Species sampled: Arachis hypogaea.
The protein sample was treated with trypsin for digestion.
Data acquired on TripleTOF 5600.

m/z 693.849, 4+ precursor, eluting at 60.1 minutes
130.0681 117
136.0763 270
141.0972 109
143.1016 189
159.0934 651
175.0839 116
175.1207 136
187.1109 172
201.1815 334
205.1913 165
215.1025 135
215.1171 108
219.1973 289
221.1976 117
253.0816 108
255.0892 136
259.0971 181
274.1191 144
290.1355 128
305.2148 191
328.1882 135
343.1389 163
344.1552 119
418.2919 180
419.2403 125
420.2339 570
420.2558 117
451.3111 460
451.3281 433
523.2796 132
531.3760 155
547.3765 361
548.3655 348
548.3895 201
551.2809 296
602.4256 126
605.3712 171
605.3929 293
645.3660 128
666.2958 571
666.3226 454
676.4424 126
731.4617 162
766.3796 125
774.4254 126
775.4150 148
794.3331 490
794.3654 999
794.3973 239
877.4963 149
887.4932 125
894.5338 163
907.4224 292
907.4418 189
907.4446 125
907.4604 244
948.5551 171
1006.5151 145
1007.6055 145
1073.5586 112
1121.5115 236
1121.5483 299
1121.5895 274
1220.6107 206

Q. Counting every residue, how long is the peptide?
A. Peptide length = 20 residues.

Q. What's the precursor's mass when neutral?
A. Applying (m/z − 1.00728) × 4 yields 2771.367 Da.

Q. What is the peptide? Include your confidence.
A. (itraq8)-DMDQLVDVISSWMASNAGPK(itraq8) (confidence 0.99)

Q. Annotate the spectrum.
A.
159.0934: W immonium
328.1882: int. LVD
344.1552: int. ASNA
420.2339: b1
451.3111: y1
523.2796: a2
548.3655: y2
551.2809: b2
605.3929: y3
666.2958: b3
676.4424: y4
794.3654: b4
877.4963: y6
907.4446: b5
948.5551: y7
1006.5151: b6
1121.5483: b7
1220.6107: b8

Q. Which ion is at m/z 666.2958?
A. Peak m/z 666.2958 -> b3: the first 3 residues (DMD), charge 1+.

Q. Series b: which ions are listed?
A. b1, b2, b3, b4, b5, b6, b7 and b8.

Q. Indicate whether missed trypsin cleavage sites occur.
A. None.

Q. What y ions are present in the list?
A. y1, y2, y3, y4, y6 and y7.